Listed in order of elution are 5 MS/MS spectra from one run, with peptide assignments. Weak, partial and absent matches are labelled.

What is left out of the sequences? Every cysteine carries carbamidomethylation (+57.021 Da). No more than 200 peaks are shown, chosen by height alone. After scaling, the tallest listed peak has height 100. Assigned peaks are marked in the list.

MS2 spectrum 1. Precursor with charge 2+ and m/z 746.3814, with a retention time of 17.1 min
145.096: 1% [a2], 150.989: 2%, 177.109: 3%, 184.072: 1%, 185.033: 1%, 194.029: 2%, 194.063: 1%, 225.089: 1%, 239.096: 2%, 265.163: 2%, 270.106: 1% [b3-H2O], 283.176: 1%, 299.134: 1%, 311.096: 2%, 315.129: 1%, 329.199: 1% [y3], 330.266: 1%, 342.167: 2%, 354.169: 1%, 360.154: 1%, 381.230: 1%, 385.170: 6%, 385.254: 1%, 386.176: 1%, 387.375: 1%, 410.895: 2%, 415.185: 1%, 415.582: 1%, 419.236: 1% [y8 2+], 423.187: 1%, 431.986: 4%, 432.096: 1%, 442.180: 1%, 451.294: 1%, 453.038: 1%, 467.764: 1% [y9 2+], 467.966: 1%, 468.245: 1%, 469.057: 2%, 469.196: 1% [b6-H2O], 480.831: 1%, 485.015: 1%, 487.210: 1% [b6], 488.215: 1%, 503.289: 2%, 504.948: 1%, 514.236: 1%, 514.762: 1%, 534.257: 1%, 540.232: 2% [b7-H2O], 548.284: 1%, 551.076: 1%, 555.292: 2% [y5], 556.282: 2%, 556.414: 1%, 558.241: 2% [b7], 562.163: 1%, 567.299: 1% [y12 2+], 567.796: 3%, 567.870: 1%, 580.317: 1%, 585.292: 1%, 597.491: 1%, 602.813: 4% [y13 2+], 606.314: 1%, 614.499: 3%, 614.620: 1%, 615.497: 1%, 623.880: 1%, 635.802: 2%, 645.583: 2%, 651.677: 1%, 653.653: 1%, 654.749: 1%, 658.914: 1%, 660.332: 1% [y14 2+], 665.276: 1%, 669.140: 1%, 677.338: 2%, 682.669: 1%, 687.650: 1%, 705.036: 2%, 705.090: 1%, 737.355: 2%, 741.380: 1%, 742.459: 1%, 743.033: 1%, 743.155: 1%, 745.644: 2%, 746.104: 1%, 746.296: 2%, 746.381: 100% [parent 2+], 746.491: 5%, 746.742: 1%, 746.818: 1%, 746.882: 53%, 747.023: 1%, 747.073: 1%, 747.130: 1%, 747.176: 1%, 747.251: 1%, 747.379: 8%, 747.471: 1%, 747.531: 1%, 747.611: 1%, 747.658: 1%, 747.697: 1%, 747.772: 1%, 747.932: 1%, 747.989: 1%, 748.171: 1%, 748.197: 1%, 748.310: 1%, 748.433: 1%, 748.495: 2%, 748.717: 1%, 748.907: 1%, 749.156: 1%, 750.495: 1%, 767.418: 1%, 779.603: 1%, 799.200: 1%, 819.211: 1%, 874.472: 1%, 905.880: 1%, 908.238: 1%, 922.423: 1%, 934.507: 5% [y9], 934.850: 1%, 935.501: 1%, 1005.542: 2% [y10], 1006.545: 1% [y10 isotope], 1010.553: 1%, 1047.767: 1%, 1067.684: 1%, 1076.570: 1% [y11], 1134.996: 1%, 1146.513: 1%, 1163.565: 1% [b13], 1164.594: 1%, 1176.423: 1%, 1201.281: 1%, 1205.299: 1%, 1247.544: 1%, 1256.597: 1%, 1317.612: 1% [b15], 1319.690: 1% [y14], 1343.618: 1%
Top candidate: ATDAGAAPGPKPEPGR
Match probability: 99%
Lower-ranked matches: -
Bond coverage: 10 of 15 | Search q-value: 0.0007 | Residues the ladder does not order: A1-T2, G9-K11, P12-E13, P14-G15

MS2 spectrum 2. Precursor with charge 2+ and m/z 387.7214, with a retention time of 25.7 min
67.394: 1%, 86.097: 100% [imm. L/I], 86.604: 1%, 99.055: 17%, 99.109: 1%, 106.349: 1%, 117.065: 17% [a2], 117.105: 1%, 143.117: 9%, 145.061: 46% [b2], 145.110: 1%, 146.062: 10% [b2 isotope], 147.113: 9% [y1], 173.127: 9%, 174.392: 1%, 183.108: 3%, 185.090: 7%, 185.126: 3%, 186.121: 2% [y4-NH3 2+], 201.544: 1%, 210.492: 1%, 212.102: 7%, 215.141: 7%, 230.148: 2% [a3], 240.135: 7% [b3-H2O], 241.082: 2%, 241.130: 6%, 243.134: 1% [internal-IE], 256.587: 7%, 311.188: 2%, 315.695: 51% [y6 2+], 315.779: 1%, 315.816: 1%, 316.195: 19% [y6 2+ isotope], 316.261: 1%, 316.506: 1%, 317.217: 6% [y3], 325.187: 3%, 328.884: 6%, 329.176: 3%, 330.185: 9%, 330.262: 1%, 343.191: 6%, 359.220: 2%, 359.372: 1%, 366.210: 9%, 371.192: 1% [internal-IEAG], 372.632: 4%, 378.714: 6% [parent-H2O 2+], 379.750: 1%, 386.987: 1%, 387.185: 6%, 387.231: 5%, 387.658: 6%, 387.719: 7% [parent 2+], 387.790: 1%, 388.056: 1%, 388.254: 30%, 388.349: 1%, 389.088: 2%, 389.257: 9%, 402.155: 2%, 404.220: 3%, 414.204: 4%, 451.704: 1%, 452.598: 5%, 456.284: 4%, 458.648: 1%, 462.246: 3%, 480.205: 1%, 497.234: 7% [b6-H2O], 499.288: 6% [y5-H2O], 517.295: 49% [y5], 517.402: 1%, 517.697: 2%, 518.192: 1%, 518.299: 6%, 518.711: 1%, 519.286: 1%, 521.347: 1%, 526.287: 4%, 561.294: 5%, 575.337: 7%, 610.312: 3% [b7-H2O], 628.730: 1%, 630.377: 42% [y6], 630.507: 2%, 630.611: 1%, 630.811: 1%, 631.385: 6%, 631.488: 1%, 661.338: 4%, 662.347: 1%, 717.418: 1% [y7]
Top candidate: GSIEAGLK
Match probability: 80%
Lower-ranked matches: -

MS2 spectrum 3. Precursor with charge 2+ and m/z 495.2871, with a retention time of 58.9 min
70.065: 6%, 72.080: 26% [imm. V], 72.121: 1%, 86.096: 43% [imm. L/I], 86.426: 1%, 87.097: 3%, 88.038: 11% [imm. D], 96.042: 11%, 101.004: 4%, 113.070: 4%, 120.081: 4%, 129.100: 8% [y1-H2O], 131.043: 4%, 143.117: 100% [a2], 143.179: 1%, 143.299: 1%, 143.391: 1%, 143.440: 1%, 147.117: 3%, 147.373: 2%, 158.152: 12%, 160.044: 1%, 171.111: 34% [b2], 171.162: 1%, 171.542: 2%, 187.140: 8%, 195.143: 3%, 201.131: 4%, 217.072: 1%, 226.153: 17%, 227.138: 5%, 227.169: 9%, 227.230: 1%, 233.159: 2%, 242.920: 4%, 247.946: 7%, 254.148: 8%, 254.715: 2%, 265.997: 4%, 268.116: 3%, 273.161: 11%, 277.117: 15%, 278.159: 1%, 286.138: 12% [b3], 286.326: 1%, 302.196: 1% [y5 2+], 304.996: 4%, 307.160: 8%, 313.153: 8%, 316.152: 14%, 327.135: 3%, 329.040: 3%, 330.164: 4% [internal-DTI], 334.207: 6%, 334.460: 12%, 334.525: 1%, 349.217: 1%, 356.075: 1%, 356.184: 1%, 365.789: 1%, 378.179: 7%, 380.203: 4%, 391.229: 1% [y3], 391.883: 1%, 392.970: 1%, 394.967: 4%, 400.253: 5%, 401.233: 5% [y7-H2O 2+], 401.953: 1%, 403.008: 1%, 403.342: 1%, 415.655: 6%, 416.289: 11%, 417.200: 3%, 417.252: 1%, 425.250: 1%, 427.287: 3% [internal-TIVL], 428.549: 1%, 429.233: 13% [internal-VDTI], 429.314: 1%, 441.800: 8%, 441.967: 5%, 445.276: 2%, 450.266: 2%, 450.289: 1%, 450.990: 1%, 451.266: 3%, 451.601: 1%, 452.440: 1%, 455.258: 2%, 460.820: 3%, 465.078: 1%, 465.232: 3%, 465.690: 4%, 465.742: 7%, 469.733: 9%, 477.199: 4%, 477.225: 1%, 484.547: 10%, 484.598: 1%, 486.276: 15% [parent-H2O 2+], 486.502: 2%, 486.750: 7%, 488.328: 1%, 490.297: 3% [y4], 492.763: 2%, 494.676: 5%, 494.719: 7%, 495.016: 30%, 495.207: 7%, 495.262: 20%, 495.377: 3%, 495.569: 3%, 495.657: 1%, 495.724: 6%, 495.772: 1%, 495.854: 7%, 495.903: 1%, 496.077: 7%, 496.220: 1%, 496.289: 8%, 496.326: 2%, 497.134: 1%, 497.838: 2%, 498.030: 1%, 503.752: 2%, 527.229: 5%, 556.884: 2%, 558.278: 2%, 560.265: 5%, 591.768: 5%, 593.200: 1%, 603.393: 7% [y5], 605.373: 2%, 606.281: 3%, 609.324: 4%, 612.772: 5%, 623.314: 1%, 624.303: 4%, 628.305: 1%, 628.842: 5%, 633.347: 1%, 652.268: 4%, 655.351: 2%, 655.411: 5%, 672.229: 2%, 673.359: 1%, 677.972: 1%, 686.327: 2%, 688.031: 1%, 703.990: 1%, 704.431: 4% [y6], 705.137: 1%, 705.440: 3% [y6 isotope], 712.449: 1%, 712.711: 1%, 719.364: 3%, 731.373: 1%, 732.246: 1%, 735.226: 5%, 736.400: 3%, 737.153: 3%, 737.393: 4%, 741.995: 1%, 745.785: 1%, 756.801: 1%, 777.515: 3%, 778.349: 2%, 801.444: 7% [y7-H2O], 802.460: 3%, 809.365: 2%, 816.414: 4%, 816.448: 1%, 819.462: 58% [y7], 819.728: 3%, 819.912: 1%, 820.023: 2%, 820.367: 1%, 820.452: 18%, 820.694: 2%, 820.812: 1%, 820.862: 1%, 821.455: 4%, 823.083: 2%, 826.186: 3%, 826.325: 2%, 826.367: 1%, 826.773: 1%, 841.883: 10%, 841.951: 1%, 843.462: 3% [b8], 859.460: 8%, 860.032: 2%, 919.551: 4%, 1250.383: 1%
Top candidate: AVDTIVLMK
Match probability: 95%
Lower-ranked matches: -
Bond coverage: 6 of 8 | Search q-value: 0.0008 | Residues the ladder does not order: A1-V2, L7-M8

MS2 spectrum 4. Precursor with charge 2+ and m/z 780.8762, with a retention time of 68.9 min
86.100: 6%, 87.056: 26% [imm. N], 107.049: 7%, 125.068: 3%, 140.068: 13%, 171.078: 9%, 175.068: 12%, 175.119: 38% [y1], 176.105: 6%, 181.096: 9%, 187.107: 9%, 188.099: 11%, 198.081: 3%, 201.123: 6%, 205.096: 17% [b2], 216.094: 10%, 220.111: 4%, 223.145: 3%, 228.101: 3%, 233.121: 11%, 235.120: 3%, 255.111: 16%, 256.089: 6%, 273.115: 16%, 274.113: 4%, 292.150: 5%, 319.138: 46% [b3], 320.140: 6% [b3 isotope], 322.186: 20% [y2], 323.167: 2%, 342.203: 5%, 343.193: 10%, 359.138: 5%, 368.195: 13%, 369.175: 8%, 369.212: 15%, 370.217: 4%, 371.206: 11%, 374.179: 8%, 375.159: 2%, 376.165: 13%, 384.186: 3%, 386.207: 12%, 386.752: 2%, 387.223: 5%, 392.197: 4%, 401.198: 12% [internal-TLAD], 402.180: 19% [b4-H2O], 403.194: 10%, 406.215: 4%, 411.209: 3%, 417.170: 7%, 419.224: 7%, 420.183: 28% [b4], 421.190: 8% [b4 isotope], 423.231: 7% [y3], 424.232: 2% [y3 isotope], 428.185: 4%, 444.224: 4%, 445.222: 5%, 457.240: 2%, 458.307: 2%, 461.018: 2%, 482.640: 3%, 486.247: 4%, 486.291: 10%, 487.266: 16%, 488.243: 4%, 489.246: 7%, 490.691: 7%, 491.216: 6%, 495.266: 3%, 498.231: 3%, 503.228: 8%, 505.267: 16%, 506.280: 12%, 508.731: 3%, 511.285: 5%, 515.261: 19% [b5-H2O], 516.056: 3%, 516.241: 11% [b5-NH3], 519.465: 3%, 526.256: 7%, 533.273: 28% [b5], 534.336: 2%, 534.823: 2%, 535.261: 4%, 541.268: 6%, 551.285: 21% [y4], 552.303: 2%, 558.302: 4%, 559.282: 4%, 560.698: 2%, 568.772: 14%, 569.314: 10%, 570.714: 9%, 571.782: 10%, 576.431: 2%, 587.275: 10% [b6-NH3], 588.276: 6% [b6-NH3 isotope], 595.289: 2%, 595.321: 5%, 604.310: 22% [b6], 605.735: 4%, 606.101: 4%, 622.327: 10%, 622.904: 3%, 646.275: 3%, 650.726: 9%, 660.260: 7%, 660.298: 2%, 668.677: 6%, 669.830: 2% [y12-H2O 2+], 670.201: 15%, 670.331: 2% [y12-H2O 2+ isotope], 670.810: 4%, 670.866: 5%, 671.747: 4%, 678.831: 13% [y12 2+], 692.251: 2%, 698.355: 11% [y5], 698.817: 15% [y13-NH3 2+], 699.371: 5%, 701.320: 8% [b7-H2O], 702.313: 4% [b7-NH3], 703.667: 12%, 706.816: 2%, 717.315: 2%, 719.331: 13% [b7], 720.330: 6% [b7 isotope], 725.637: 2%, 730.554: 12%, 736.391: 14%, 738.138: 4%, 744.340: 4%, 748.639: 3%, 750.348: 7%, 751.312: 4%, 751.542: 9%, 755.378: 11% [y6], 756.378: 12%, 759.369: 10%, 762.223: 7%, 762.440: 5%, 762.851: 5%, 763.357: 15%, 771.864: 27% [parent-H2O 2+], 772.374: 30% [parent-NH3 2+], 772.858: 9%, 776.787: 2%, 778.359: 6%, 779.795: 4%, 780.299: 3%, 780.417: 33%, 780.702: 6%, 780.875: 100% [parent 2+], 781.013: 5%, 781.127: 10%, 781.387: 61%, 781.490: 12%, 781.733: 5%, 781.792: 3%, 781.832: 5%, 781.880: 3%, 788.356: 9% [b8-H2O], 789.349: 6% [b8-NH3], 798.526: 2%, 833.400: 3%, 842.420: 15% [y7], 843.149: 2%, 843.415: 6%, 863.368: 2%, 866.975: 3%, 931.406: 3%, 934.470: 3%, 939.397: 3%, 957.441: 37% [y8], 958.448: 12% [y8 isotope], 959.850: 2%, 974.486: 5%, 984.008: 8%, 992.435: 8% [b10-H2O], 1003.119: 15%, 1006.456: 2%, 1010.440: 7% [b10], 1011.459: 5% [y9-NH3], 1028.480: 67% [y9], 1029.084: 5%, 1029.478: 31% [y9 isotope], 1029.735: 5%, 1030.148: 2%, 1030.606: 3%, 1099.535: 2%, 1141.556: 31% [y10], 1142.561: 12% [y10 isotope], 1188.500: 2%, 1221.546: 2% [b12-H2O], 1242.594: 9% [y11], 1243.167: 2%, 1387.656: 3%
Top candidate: FGNTLADSGFQTFR
Match probability: 99%
Lower-ranked matches: -
Bond coverage: 12 of 13 | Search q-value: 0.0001 | Residues the ladder does not order: F1-G2

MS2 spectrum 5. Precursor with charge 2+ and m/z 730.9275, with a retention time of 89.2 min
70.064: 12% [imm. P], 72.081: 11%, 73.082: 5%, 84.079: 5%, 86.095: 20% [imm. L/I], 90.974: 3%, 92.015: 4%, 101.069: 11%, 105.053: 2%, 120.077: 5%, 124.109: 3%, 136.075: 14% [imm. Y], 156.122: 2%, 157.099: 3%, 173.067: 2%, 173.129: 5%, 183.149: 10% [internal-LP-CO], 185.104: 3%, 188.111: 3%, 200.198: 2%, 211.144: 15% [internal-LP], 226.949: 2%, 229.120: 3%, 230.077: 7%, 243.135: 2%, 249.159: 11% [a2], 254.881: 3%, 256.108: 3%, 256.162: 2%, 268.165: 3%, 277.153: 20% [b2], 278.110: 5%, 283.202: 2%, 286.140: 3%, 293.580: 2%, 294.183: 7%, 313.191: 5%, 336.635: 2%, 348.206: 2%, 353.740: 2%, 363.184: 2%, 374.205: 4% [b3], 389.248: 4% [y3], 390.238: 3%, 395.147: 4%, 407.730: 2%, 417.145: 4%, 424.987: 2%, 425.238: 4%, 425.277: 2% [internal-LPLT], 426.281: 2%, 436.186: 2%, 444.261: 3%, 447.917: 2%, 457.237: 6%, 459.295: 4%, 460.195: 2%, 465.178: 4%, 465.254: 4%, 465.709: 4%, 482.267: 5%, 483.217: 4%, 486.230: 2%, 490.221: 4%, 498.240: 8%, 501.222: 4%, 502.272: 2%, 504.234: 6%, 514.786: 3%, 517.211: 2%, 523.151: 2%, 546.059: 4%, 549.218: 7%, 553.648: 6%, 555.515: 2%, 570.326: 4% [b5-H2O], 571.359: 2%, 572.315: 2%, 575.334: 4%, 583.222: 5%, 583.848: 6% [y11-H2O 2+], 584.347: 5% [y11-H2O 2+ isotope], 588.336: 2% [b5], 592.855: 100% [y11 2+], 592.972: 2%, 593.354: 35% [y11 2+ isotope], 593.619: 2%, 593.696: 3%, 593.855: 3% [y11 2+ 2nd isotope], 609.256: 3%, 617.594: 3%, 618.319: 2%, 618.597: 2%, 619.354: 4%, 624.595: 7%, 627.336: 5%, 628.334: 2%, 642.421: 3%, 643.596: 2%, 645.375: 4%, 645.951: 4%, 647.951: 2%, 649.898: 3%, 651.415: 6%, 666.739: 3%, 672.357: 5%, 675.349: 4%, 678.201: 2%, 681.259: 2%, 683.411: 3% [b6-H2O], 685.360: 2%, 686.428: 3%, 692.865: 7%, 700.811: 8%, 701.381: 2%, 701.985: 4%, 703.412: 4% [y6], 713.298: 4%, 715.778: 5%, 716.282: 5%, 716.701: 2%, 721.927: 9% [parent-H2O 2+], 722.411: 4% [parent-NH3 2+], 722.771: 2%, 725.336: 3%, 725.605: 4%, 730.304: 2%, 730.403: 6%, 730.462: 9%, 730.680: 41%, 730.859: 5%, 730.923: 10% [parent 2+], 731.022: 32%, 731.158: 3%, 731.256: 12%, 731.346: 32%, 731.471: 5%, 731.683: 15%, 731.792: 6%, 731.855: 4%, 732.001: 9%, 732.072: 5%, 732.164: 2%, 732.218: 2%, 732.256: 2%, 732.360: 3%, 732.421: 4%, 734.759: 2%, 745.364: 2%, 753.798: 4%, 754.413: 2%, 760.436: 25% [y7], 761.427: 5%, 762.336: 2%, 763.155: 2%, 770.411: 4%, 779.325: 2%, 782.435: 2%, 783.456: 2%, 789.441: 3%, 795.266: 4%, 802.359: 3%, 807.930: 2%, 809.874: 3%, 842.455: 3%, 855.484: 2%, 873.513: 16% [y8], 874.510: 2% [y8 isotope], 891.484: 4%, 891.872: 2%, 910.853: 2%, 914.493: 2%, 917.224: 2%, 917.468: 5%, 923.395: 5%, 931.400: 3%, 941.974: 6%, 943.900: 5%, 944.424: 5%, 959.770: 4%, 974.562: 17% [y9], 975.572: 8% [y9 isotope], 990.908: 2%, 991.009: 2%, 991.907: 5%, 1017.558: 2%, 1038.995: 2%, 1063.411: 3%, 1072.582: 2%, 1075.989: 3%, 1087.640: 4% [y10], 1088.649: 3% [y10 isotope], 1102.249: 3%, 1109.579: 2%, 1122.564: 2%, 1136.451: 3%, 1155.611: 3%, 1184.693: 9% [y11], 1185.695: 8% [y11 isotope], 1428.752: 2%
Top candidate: YLPLTLGSNLITR
Match probability: 99%
Lower-ranked matches: -
Bond coverage: 7 of 12 | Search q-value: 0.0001 | Residues the ladder does not order: Y1-L2, S8-L10, I11-R13

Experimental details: Origin (species): Haloferax mediterranei ATCC 33500. The sample: strain: R-4 (ATCC 33500); material: membrane fraction (detergent micelles); genotype: wild type; treatment: anaerobic with 50 mM nitrate (denitrifying); time: 6 days anaerobic incubation; medium: 20% salt water with 0.5% yeast extract; extract: Triton X-100 solubilised membrane proteins; method: reversed-phase peptide LC, positive ESI QTOF, Auto MS/MS. The proteins had been digested by trypsin. MS/MS fragmentation: CID.